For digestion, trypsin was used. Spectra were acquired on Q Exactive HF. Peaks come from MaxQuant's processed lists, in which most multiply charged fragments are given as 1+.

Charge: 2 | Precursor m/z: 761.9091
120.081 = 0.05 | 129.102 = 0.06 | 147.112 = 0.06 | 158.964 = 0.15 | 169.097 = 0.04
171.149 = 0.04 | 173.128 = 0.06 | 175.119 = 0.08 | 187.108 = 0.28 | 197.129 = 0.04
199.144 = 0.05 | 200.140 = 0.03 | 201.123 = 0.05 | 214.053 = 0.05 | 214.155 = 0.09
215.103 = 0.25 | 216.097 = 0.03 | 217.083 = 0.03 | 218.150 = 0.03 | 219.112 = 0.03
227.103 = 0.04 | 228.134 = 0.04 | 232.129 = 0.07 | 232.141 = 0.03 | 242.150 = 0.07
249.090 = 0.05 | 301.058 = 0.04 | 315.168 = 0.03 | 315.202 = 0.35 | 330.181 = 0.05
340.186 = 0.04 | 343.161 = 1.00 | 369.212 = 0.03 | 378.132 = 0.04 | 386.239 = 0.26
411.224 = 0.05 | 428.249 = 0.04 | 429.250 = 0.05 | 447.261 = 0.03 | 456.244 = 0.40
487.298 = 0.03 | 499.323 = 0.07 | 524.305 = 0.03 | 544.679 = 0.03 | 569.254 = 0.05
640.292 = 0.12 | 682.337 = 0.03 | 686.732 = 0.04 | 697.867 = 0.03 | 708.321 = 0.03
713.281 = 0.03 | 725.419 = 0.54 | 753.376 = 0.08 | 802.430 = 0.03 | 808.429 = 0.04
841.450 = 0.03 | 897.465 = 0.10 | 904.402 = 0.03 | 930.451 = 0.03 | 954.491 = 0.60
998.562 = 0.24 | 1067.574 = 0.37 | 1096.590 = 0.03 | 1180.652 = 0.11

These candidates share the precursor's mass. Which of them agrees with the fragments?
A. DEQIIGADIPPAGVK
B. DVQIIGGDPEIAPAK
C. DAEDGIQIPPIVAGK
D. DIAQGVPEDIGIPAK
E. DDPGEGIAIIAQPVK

Answer: B
Matched b and y ion counts: 1 for A, 13 for B, 1 for C, 3 for D and 1 for E.

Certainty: 99%
Peaks accounted for: 343.161 (b3+), 954.491 (y10+), 725.419 (y7+), 456.244 (b4+), 1067.574 (y11+), 315.202 (y3+), 187.108 (a2+), 386.239 (y4+), 215.103 (b2+), 1180.652 (y12+), 897.465 (y9+), 214.155 (int(QI-CO)), 499.323 (y5+), 242.150 (int(QI)), 129.102 (y1-H2O+), 147.112 (y1+), 411.224 (int(PEIA)), 201.123 (y2-NH3+), 228.134 (int(VQ)), 340.186 (int(PEI)), 169.097 (int(AP)), 428.249 (a4+), 227.103 (int(PE)), 315.168 (a3+), 369.212 (y4-NH3+), 200.140 (y2-H2O+), 218.150 (y2+)